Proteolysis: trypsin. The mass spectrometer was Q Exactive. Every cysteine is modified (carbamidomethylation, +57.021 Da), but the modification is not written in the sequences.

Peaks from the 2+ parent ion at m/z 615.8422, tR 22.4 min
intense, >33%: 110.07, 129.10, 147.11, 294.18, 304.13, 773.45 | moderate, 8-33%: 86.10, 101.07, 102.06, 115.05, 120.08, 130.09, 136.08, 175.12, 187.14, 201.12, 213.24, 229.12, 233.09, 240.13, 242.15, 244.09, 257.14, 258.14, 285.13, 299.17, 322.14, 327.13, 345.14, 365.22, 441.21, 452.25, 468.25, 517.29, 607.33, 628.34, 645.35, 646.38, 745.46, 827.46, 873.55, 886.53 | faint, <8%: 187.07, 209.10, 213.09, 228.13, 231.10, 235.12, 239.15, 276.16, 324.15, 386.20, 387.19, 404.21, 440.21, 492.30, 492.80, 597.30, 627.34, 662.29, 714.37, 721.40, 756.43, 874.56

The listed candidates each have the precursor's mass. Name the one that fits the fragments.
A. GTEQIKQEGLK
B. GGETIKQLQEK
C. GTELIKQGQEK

B, which is GGETIKQLQEK. How many b and y ions does each candidate match? 1 for A, 12 for B and 4 for C.

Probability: 0.90
Fragment ions: immonium L/I at 86.10 | immonium Q at 101.07 | immonium E at 102.06 | b2 at 115.05 | y1-H2O at 129.10 | y1-NH3 at 130.09 | y1 at 147.11 | b3 at 244.09 | y2-H2O at 258.14 | y2 at 276.16 | b4-H2O at 327.13 | b4 at 345.14 | y3-H2O at 386.20 | y3-NH3 at 387.19 | y3 at 404.21 | b5-H2O at 440.21 | y4 at 517.29 | y5-H2O at 627.34 | y5-NH3 at 628.34 | y5 at 645.35 | b7 at 714.37 | y6-NH3 at 756.43 | y6 at 773.45 | b8 at 827.46 | y7 at 886.53